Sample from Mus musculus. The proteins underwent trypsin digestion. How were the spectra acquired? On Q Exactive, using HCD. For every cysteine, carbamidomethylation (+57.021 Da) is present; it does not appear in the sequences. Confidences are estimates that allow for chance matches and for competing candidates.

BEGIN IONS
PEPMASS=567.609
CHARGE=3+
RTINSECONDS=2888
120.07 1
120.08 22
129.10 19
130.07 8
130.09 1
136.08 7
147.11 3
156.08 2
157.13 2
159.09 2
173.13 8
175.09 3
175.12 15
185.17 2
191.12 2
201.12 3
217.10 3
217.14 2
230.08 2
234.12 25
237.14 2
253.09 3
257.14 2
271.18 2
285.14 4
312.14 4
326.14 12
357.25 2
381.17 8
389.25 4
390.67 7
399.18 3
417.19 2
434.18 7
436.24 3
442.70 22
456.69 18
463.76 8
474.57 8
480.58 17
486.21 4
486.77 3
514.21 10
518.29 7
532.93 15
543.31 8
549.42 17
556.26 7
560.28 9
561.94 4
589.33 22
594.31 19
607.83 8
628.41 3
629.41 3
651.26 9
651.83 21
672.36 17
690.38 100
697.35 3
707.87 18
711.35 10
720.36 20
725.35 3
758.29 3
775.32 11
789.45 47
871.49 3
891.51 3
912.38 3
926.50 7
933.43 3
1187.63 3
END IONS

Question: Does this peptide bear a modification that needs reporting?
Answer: Yes. Modification entry: deamidation on N4.

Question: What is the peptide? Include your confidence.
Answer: NFHN(+0.98)NFHVTAETLR
Estimated confidence: secure, 99%

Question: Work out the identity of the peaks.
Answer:
y6	690.38
y7	789.45
a2	234.12
imm F	120.08
y5	589.33
y11²⁺	651.83
y12²⁺	720.36
y10²⁺	594.31
b7²⁺	456.69
y12³⁺	480.58
y1	175.12
b6	775.32
b4	514.21
y12-H2O²⁺	711.35
b3-H2O	381.17
y8²⁺	463.76
internal VT-CO	173.13
y4	518.29
y8	926.50
y3	389.25
precursor-NH3³⁺	561.94
a4	486.21
internal FH	285.14
b6-NH3	758.29
internal VT	201.12
y10	1187.63
b3	399.18
b7	912.38
internal HN(+0.98)	253.09
y2-NH3	271.18
internal N(+0.98)N	230.08
internal FH-CO	257.14
internal HV	237.14